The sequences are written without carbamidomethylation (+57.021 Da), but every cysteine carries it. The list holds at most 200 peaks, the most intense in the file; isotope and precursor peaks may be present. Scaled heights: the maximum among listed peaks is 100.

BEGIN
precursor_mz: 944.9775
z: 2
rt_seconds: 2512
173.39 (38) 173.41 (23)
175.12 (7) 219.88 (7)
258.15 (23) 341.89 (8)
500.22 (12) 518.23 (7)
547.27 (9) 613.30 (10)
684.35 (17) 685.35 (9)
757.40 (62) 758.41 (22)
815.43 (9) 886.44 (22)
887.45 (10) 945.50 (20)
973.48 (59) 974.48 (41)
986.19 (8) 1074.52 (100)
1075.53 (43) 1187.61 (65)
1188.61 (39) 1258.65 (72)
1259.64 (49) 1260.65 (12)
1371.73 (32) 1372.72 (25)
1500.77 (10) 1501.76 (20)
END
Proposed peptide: SVAMELALTSEPIWADR (almost certain, 99%)
Modified residues: none
Chemical formula: C83H133N21O27S
Precursor error: +0.2 ppm
Intensity explained: 86%
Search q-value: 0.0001
Source protein: Carnitinyl-CoA dehydratase (caiD, A0A0D8FTJ5)
Protein positions: 155-171
Species: Ferrimicrobium acidiphilum
Precursor neutral mass: 1887.940 Da
Annotated peaks: y1 175.12, b3 258.15, b5-H2O 500.22, b5 518.23, y4 547.27, b6-H2O 613.30, b7-H2O 684.35, b7-H2O iso1 685.35, y6 757.40, y6 iso1 758.41, b8 815.43, y7 886.44, y7 iso1 887.45, y8 973.48, y8 iso1 974.48, y9 1074.52, y9 iso1 1075.53, y10 1187.61, y10 iso1 1188.61, y11 1258.65, y11 iso1 1259.64, y11 iso2 1260.65, y12 1371.73, y12 iso1 1372.72, y13 1500.77

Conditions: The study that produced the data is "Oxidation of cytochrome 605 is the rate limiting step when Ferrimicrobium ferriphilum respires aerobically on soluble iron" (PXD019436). The sample analysed here came from Ferrimicrobium acidiphilum DSM 19497. Sample details: run type: fraction series; strain: DSM 19497; material: cells; fraction: basic reverse phase fraction 11. The sample was digested using trypsin. The instrument in this experiment was Orbitrap Fusion; ions were fragmented by HCD.